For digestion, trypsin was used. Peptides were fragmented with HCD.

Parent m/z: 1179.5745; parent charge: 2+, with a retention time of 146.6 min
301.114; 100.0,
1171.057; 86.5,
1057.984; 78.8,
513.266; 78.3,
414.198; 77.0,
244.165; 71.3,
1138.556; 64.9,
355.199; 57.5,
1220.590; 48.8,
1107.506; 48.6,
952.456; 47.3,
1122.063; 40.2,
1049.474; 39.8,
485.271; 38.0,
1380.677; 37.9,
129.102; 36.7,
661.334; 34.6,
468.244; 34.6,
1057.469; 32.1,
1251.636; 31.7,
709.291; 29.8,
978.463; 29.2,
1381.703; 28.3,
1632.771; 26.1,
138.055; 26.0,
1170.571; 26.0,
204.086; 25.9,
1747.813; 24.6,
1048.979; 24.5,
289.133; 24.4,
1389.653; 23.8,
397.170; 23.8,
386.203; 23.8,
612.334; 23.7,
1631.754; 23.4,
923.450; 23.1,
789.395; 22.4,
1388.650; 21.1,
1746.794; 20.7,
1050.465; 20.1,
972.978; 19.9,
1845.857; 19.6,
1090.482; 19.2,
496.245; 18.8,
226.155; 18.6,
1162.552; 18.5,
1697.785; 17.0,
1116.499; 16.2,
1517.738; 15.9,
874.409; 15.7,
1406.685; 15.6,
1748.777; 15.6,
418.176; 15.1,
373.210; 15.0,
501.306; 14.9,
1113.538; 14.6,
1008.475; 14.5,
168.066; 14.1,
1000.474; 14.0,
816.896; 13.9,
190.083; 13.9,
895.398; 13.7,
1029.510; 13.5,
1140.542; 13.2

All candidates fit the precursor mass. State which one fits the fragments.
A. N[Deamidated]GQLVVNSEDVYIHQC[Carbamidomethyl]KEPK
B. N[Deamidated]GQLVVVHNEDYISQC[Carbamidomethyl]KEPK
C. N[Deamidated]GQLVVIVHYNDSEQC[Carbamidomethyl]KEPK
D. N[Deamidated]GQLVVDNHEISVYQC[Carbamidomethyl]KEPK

Option D. The b and y ion matches total 20 for A, 17 for B, 17 for C and 25 for D.

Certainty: very strong
Marked peaks: 244.165: y2 | 373.210: y3 | 501.306: y4 | 661.334: y5 | 789.395: y6 | 952.456: y7 | 1138.556: y9 | 1251.636: y10 | 1380.677: y11 | 1517.738: y12 | 1746.794: y14 | 1845.857: y15 | 923.450: y15^2+ | 972.978: y16^2+ | 1029.510: y17^2+ | 1122.063: y19^2+ | 301.114: b3 | 414.198: b4 | 513.266: b5 | 612.334: b6 | 978.463: b9 | 1107.506: b10 | 1220.590: b11 | 1406.685: b13 | 1057.984: b18^2+ | 129.102: y1-H2O | 226.155: y2-H2O | 355.199: y3-H2O | 1113.538: y19-NH3^2+ | 397.170: b4-NH3 | 496.245: b5-NH3 | 1090.482: b10-NH3 | 1389.653: b13-NH3 | 1048.979: b18-H2O^2+ | 1049.474: b18-NH3^2+ | 386.203: a4 | 485.271: a5 | 1170.571: precursor-H2O^2+ | 1171.057: precursor-NH3^2+ | 289.133: int. C[Carbamidomethyl]K | 418.176: int. C[Carbamidomethyl]KE